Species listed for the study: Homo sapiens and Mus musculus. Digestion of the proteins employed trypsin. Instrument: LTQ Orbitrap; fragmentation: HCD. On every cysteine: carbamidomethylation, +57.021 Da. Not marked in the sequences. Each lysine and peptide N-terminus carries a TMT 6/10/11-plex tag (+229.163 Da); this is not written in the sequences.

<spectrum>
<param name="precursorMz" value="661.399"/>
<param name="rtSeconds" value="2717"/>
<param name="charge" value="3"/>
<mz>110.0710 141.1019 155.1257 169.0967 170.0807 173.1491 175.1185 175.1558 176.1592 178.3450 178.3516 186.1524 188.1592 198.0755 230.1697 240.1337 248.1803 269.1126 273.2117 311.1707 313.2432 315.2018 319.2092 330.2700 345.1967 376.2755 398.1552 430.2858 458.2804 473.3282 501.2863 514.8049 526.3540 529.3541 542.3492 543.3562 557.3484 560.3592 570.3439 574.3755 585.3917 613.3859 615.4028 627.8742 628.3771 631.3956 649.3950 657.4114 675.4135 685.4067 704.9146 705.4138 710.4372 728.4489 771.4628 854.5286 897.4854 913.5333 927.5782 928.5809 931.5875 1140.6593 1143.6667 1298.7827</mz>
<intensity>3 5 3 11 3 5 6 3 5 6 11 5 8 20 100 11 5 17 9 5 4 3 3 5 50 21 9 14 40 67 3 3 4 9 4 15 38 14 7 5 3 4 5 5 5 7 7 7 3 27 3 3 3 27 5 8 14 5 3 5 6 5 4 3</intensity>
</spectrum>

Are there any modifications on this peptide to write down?
No reportable modification.

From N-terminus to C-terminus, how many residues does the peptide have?
Its length is 12 residues.

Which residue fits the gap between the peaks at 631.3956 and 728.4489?
The interval measures 97.0533 and matches proline (P), residue mass 97.0528.

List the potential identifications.
DLVQPDKPASPK (0.99)

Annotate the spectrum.
int(PA-28)	141.1019
int(PA)	169.0967
intact tag	230.1697
b1	345.1967
y1	376.2755
a2	430.2858
b2	458.2804
y2	473.3282
int(KPA)	526.3540
a3	529.3541
y3-18	542.3492
y6^2+	543.3562
b3	557.3484
y3	560.3592
int(PDK)	570.3439
y4-18	613.3859
b7^2+	627.8742
b7^2+ 13C	628.3771
y4	631.3956
y8^2+	649.3950
a4	657.4114
b4	685.4067
y9-17^2+	704.9146
y9-17^2+ 13C	705.4138
y5-18	710.4372
y5	728.4489
b6	897.4854

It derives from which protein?
Zinc finger CCCH domain-containing protein 14 (ZC3H14, Q6PJT7, Homo sapiens), residues 506 to 517 (other genes whose proteins hold it: 1).

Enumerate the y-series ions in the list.
y1, y2, y3, y4, y5, y6 and y8.

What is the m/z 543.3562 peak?
The identity of the m/z 543.3562 peak is y6^2+: the last 6 residues (KPASPK), charge 2+.

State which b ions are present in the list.
b1, b2, b3, b4, b6 and b7.